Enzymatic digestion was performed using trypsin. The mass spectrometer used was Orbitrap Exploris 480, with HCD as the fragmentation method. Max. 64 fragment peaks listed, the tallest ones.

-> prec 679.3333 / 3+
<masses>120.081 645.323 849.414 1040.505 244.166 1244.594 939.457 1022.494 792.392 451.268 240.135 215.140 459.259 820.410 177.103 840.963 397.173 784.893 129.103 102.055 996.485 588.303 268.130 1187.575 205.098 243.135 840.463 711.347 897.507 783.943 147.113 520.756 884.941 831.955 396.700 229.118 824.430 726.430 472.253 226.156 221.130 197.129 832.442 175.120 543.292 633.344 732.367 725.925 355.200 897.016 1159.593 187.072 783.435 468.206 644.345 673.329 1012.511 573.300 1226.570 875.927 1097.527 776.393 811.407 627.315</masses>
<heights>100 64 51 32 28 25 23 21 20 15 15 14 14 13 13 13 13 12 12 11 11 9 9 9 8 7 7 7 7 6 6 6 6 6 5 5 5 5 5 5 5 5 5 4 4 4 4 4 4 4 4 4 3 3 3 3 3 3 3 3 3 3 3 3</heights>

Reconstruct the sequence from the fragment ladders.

Precursor (3+) at m/z 679.3333: neutral mass 2034.978 Da.

y series, read from the C-terminus, beginning at water plus a proton (19.018):
y1 147.113: +128.095 = K
y2 244.166: +97.053 = P
y4 459.259: +215.093 = a gap consistent with N + T, or Q + S
y5 588.303: +129.044 = E
y6 645.323: +57.020 = G
y7 792.392: +147.069 = F
y8 849.414: +57.022 = G
y9 996.485: +147.071 = F
y10 1097.527: +101.042 = T
MH+ - last y ion: 938.46 = residues not identified by this step

b series, read from the N-terminus, starting from a proton (1.007):
b 268.130: +267.123 = residues not identified by this step
b 397.173: +129.043 = E
b 468.206: +71.033 = A
b 711.347: +243.141 = a gap consistent with D + K, or R + S
b 824.430: +113.083 = L/I
b 939.457: +115.027 = D
b 1040.505: +101.048 = T
b 1187.575: +147.070 = F
b 1244.594: +57.019 = G

These singly charged ions give only part of the sequence: [gap 267.123]EA[gap 243.141]LDTFGFGE[gap 215.093]PK. Any L could be I.

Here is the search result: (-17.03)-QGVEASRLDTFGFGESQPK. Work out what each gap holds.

(-17.03)-QGV weighs 267.122, for the gap of 267.123.
SR weighs 243.133, for the gap of 243.141.
SQ weighs 215.091, for the gap of 215.093.
The whole peptide comes to 2034.965 Da, against 2034.978 measured.

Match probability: 99%
Matched peaks:
| m/z | ion |
|---|---|
| 120.081 | immonium F |
| 645.323 | y6 |
| 849.414 | y8 |
| 1040.505 | b10 |
| 244.166 | y2 |
| 1244.594 | b12 |
| 939.457 | b9 |
| 1022.494 | b10-H2O |
| 792.392 | y7 |
| 240.135 | a3 |
| 459.259 | y4 |
| 820.410 | y15²⁺ |
| 177.103 | int FG-CO |
| 397.173 | b4 |
| 784.893 | y14²⁺ |
| 129.103 | y1-H2O |
| 102.055 | immonium E |
| 996.485 | y9 |
| 588.303 | y5 |
| 268.130 | b3 |
| 1187.575 | b11 |
| 205.098 | int FG |
| 711.347 | b7 |
| 147.113 | y1 |
| 520.756 | b10²⁺ |
| 884.941 | y16²⁺ |
| 396.700 | y7²⁺ |
| 229.118 | int VE |
| 824.430 | b8 |
| 472.253 | int SRLD |
| 226.156 | y2-H2O |
| 221.130 | y4-H2O²⁺ |
| 732.367 | y13-H2O²⁺ |
| 355.200 | y3-NH3 |
| 187.072 | int GE |
| 468.206 | b5 |
| 673.329 | prec-H2O³⁺ |
| 1012.511 | a10 |
| 875.927 | y16-H2O²⁺ |
| 1097.527 | y10 |
| 811.407 | y15-H2O²⁺ |
| 627.315 | y6-H2O |